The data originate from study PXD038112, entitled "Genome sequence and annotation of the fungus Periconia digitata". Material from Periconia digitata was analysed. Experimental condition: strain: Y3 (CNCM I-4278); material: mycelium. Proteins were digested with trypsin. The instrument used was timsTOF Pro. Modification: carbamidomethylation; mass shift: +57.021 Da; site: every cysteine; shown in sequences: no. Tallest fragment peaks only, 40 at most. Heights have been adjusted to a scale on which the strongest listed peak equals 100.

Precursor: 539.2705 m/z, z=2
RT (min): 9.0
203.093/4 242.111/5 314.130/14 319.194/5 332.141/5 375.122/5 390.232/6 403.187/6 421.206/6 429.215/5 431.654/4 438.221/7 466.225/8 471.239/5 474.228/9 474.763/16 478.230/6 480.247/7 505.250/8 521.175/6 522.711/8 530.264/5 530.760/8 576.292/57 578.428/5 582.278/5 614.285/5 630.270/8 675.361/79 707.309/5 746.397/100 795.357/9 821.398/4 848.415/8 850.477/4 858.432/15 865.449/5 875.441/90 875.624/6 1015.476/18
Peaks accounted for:
319.194: y3
390.232: y4
505.250: y5
576.292: y6
675.361: y7
746.397: y8
875.441: y9
438.221: y9(2+)
332.141: b3
429.215: y9-H2O(2+)
314.130: b3-H2O
530.264: precursor-H2O(2+)
530.760: precursor-NH3(2+)
Peptide call: TTEAVADAATK
Posterior probability: 0.99
Mods: none | Precursor mass error: -7.9 ppm | Matched intensity: 67% | Species: Periconia digitata | Residues the ladder does not order: A9-K11